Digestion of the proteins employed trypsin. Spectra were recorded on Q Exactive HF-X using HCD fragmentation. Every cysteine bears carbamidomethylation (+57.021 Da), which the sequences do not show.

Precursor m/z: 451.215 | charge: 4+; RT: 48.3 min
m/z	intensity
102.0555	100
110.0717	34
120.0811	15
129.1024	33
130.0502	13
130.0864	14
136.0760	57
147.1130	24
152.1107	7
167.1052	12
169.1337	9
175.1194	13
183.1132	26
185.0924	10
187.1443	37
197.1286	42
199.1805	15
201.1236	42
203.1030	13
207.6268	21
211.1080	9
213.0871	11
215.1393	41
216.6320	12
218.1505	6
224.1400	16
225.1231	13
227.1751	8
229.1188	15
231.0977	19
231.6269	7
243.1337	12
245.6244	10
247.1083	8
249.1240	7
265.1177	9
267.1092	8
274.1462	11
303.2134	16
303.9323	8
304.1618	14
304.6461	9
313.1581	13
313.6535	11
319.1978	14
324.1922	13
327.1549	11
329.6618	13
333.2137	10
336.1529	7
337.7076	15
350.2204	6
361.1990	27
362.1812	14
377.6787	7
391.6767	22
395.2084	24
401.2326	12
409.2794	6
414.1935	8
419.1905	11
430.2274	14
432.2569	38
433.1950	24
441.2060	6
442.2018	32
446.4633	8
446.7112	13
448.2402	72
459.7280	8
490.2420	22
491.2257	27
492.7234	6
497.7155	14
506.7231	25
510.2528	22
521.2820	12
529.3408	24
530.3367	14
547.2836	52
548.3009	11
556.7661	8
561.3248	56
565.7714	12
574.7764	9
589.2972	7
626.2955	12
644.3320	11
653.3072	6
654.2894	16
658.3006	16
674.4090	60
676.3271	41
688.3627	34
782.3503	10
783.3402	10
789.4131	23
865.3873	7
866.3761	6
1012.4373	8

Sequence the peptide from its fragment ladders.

The 4+ precursor ion, m/z 451.215, has neutral mass 1800.831 Da.

With water plus a proton (19.018) as the starting point, the y ladder from the C-terminus reads:
y1 147.1130: +128.0952 = K
y2 303.2134: +156.1004 = R
y3 432.2569: +129.0435 = E
y4 547.2836: +115.0267 = D
y5 676.3271: +129.0435 = E
y6 789.4131: +113.0860 = L/I
Mass difference, last y ion to MH+: 1012.43 = an open gap

Start at 1.007 (a proton) and follow the b series from the N-terminus:
b? 225.1231: +224.1158 = an open gap
b? 362.1812: +137.0581 = H
b? 491.2257: +129.0445 = E
b? 654.2894: +163.0637 = Y

Between the cleavages of b 654.2894 and y 789.4131, by the precursor mass: 359.14 = an open gap

Together the steps give (224.1158 Da)HEY(359.14 Da)LEDERK, with each open stretch written as its mass. L = Leu or Ile.

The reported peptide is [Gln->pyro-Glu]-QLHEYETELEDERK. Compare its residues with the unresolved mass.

Gap 224.1158 -> [Gln->pyro-Glu]-QL (224.116)
Gap 359.14 -> ETE (359.133)
The peptide's calculated mass is 1800.817 Da.

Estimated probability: 0.90
Ion assignments: 102.0555 imm. E, 110.0717 imm. H, 129.1024 y1-H2O, 130.0864 y1-NH3, 136.0760 imm. Y, 147.1130 y1, 152.1107 y2 2+, 197.1286 a2, 207.6268 y3-H2O 2+, 216.6320 y3 2+, 225.1231 b2, 274.1462 y4 2+, 303.2134 y2, 329.6618 y5-H2O 2+, 362.1812 b3, 395.2084 y6 2+, 432.2569 y3, 446.7112 parent-H2O 4+, 459.7280 y7 2+, 491.2257 b4, 510.2528 y8 2+, 547.2836 y4, 565.7714 y9-H2O 2+, 574.7764 y9 2+, 626.2955 a5, 654.2894 b5, 676.3271 y5, 789.4131 y6, 866.3761 b7-H2O